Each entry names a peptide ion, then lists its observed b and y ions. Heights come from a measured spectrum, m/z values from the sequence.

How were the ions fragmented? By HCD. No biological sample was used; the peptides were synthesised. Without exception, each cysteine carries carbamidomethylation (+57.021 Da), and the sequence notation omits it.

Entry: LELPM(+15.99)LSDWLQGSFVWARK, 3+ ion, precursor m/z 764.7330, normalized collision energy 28
147.1128 2 y1
243.1339 74 b2
356.2180 12 b3
374.2510 2 y3
475.7640 2 y8²⁺
539.7933 3 y9²⁺
560.3303 6 y4
600.3062 2 b5
659.3987 5 y5
689.3749 3 y11²⁺
746.8884 4 y12²⁺
790.4044 9 y13²⁺
806.4672 4 y6
846.9465 9 y14²⁺
893.4992 2 y7
920.4642 8 y15²⁺
950.5207 10 y8
968.9905 100 y16²⁺
1025.5326 16 y17²⁺
1078.5792 6 y9
1090.0538 3 y18²⁺
1191.6633 2 y10
1377.7427 3 y11

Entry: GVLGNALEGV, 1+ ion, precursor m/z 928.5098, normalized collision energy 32
118.0863 7 y1
157.0972 12 b2
175.1077 5 y2
270.1812 31 b3
304.1503 19 y3
327.2027 17 b4
417.2344 17 y4
488.2715 7 y5
512.2827 100 b6
602.3144 2 y6
625.3668 24 b7
659.3359 5 y7
754.4094 17 b8
772.4199 10 y8
811.4308 5 b9

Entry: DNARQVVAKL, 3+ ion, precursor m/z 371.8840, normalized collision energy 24
132.1019 42 y1
215.6548 14 y4²⁺
229.1113 4 b4²⁺
230.0771 23 b2
260.1969 33 y2
265.1891 4 y5²⁺
293.1406 17 b5²⁺
301.1143 2 b3
329.2183 2 y6²⁺
331.2340 73 y3
342.6748 5 b6²⁺
407.2689 21 y7²⁺
430.3024 87 y4
442.7874 100 y8²⁺
457.2154 12 b4
499.8089 15 y9²⁺
529.3708 16 y5
585.2739 35 b5
657.4294 2 y6
684.3423 14 b6
854.4479 2 b8